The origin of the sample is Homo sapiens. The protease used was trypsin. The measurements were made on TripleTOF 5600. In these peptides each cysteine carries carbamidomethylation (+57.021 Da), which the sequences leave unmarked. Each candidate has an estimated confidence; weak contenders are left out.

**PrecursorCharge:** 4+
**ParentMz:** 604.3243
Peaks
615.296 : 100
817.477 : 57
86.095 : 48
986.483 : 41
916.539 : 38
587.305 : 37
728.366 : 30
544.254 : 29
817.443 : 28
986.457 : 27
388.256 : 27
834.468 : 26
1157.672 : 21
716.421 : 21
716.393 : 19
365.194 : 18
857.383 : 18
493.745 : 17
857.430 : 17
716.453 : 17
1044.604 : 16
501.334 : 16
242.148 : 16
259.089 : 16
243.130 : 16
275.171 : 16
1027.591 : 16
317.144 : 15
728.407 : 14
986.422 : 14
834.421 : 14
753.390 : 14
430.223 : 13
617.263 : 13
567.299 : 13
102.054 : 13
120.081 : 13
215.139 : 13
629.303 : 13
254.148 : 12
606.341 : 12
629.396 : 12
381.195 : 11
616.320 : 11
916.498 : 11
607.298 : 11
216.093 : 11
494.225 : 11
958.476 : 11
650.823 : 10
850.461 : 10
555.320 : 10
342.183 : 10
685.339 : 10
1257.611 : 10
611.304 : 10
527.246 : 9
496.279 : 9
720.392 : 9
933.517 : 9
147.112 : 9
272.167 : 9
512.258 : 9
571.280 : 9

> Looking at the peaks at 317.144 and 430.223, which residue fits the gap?
The gap is 113.079, which matches leucine or isoleucine (L/I), residue mass 113.084.

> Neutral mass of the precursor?
Neutral mass: 2413.268 Da; formula: (m/z − 1.00728) × 4.

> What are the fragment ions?
615.296 = b5 | 817.477 = y7 | 86.095 = imm. L/I | 986.483 = b8 | 916.539 = y8 | 587.305 = a5 | 388.256 = y3 | 1157.672 = y10 | 716.421 = y6 | 493.745 = b8(2+) | 857.430 = b7 | 1044.604 = y9 | 501.334 = y4 | 242.148 = internal LQ | 275.171 = y2 | 1027.591 = y9-17 | 317.144 = b2 | 430.223 = b3 | 102.054 = imm. E | 215.139 = internal TL | 629.396 = y5 | 958.476 = a8 | 1257.611 = b11 | 527.246 = b4-17 | 147.112 = y1

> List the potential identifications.
  RCLNALEELGTLQVTSQILQK (confident)